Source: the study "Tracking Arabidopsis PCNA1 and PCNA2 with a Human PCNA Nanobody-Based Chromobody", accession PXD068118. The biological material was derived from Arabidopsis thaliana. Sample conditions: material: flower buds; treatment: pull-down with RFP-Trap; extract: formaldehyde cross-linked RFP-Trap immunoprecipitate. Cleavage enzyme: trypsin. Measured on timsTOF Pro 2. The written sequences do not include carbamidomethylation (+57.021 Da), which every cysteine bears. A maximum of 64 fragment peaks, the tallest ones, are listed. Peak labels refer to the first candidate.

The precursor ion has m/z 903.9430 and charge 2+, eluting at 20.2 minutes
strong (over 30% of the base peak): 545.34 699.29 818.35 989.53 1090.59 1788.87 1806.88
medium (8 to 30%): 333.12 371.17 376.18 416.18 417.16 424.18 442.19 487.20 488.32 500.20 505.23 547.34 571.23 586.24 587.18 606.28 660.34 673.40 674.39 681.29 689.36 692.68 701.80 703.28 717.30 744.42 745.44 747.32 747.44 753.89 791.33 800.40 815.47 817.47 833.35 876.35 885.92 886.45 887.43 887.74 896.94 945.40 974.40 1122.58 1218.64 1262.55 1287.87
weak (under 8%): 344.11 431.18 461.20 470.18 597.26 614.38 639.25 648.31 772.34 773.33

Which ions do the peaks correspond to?
m/z 1806.88: precursor
m/z 989.53: y10
m/z 699.29: b7-18
m/z 1090.59: y11
m/z 545.34: y5
m/z 818.35: b8
m/z 717.30: b7
m/z 660.34: y13^2
m/z 1218.64: y12
m/z 815.47: y8
m/z 673.40: y6
m/z 571.23: b6-18
m/z 974.40: b10-18
m/z 1262.55: b13
m/z 488.32: y4
m/z 417.16: TEEG internal
m/z 431.18: b4
m/z 470.18: b5-18

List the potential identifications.
ATEEGTQTSSAAQGLTVR
Match probability: 99%

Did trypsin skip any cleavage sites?
Zero missed sites.

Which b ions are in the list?
b4, b7, b8 and b13.